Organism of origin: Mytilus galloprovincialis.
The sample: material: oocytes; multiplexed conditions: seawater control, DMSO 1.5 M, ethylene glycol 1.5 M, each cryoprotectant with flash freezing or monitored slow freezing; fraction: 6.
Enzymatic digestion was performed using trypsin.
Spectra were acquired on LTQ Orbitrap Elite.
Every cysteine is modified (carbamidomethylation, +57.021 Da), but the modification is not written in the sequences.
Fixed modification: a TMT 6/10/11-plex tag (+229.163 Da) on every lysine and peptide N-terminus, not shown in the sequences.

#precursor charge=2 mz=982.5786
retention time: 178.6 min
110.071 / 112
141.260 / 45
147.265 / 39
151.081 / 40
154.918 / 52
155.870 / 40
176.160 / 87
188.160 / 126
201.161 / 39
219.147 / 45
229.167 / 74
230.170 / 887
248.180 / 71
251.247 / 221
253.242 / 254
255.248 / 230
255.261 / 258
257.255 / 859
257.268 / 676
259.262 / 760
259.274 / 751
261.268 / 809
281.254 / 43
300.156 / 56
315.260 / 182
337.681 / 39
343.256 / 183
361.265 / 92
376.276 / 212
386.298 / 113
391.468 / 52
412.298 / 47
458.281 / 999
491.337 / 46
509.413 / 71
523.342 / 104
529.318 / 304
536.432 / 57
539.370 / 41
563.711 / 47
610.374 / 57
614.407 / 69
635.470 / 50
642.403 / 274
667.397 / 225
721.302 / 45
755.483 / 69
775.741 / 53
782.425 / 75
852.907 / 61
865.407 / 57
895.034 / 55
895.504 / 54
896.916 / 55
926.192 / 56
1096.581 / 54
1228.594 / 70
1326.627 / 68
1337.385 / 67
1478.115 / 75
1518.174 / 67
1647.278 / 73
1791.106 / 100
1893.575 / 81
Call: LN[+0.9840]AIILSNIDGSFK
Est. probability: 99%
Could also be: none close
Monoisotopic mass: 1963.1396 Da | Precursor error: +1.6 ppm | Intensity explained: 34% | Cleavages seen: 12 of 13 | Protein: Uncharacterized protein (MGAL_10B007857, A0A8B6DKJ4) | Protein positions: 431-444 | Taxon: Mytilus galloprovincialis | Order not shown by the fragments: S7-N8
Fragment matches:
110.071 / 112 = ?
141.260 / 45 = ?
147.265 / 39 = ?
151.081 / 40 = ?
154.918 / 52 = ?
155.870 / 40 = ?
176.160 / 87 = ?
188.160 / 126 = ?
201.161 / 39 = ?
219.147 / 45 = ?
229.167 / 74 = ?
230.170 / 887 = whole tag
248.180 / 71 = ?
251.247 / 221 = ?
253.242 / 254 = ?
255.248 / 230 = ?
255.261 / 258 = ?
257.255 / 859 = ?
257.268 / 676 = ?
259.262 / 760 = ?
259.274 / 751 = ?
261.268 / 809 = ?
281.254 / 43 = ?
300.156 / 56 = int. N[+0.9840]AI
315.260 / 182 = a1
337.681 / 39 = ?
343.256 / 183 = b1
361.265 / 92 = ?
376.276 / 212 = y1
386.298 / 113 = ?
391.468 / 52 = ?
412.298 / 47 = ?
458.281 / 999 = b2
491.337 / 46 = ?
509.413 / 71 = ?
523.342 / 104 = y2
529.318 / 304 = b3
536.432 / 57 = ?
539.370 / 41 = ?
563.711 / 47 = ?
610.374 / 57 = y3
614.407 / 69 = a4
635.470 / 50 = ?
642.403 / 274 = b4
667.397 / 225 = y4
721.302 / 45 = ?
755.483 / 69 = b5
775.741 / 53 = ?
782.425 / 75 = y5
852.907 / 61 = ?
865.407 / 57 = ?
895.034 / 55 = ?
895.504 / 54 = y6
896.916 / 55 = ?
926.192 / 56 = ?
1096.581 / 54 = y8
1228.594 / 70 = ?
1326.627 / 68 = ?
1337.385 / 67 = ?
1478.115 / 75 = ?
1518.174 / 67 = ?
1647.278 / 73 = ?
1791.106 / 100 = ?
1893.575 / 81 = ?